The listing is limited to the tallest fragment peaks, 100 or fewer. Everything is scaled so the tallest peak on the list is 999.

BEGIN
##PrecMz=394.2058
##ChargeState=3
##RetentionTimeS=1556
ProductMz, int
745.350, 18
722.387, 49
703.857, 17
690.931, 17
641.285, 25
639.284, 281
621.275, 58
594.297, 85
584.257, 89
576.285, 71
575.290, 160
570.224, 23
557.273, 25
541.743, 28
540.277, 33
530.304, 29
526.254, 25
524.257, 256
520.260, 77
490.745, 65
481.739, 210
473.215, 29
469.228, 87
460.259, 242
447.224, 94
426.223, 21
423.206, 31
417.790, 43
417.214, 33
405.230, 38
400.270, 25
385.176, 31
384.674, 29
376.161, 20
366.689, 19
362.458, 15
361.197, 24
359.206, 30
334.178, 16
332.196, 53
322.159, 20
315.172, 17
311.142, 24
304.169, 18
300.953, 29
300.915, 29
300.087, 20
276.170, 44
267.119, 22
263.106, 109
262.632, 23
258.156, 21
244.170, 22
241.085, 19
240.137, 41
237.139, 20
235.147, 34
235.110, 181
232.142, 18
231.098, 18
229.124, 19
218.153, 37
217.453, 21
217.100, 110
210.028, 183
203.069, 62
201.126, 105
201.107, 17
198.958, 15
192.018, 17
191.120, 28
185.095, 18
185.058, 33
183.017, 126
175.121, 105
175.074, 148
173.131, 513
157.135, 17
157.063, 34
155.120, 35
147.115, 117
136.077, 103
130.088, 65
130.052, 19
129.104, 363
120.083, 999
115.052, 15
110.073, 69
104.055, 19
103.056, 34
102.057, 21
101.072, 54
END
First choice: TVEEKFDNAK - very high, 99%
Mods: none
Monoisotopic mass: 1179.5772 Da
Precursor error: +15.6 ppm
Backbone bonds with an ion: 9 of 9
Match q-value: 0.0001
Labelled peaks: [(102.057, "imm(E)"), (120.083, "imm(F)"), (129.104, "y1-H2O"), (130.088, "y1-NH3"), (147.115, "y1"), (173.131, "a2"), (201.126, "b2"), (218.153, "y2"), (315.172, "y3-NH3"), (332.196, "y3"), (417.214, "y7-H2O²⁺"), (426.223, "y7²⁺"), (447.224, "y4"), (481.739, "y8-H2O²⁺"), (490.745, "y8²⁺"), (540.277, "y9²⁺"), (576.285, "y5-H2O"), (594.297, "y5"), (722.387, "y6")]

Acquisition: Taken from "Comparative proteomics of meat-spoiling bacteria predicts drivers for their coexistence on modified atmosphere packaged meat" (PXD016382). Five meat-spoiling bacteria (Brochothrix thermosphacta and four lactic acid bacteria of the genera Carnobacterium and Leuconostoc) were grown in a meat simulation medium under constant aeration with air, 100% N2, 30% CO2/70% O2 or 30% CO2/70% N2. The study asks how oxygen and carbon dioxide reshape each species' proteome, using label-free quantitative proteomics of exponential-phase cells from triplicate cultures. Conditions of this sample: material: bacterial cells; medium: meat simulation medium; time: exponential growth phase. Protease: trypsin. MS/MS on Q Exactive HF-X, fragmentation by HCD.